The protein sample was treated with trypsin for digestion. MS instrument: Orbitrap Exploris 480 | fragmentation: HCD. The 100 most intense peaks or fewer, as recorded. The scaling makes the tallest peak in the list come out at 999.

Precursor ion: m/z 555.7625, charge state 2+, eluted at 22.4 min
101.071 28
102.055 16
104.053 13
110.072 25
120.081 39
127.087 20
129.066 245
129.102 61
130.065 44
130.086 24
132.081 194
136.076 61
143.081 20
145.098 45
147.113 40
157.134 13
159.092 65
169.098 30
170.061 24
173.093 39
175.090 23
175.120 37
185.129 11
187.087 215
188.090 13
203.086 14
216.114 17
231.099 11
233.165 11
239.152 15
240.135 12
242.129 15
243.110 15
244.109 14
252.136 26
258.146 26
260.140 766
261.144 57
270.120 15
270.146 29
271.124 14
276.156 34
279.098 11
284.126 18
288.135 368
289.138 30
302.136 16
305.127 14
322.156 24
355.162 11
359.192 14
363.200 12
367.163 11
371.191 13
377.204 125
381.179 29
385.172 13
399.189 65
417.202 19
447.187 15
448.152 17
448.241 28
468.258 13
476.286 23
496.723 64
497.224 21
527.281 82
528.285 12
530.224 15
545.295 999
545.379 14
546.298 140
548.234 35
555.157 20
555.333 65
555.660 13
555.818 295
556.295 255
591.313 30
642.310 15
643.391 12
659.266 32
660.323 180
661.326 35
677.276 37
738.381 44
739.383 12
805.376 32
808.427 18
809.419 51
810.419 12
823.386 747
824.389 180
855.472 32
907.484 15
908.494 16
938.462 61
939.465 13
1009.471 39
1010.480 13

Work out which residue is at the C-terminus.
Lysine (K).

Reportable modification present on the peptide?
No, there is none to report.

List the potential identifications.
TWYDPATEK, 99%

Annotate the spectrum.
y1: 147.113
y2: 276.156
y3: 377.204
y4: 448.241
y5: 545.295
y6: 660.323
y7: 823.386
y8: 1009.471
b2: 288.135
y1-H2O: 129.102
y1-NH3: 130.086
y2-H2O: 258.146
y3-H2O: 359.192
y4-NH3++: 216.114
y5-H2O: 527.281
y6-H2O: 642.310
y7-H2O: 805.376
y8-NH3++: 496.723
a2: 260.140
AT-CO internal: 145.098
PA internal: 169.098
AT internal: 173.093
TE internal: 231.099
PAT-H2O internal: 252.136
PAT internal: 270.146
YD internal: 279.098
DPA internal: 284.126
ATE internal: 302.136
DPAT internal: 385.172
PATE internal: 399.189
YDPA internal: 447.187
immonium E: 102.055
immonium Y: 136.076
immonium W: 159.092
a2 isotope: 261.144
b2 isotope: 289.138
y8-NH3++ isotope: 497.224
y5-H2O isotope: 528.285
y5 isotope: 546.298
y6 isotope: 661.326
y7 isotope: 824.389
y8 isotope: 1010.480

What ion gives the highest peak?
The m/z 545.295 peak is y5, meaning the last 5 residues (PATEK), charge 1+.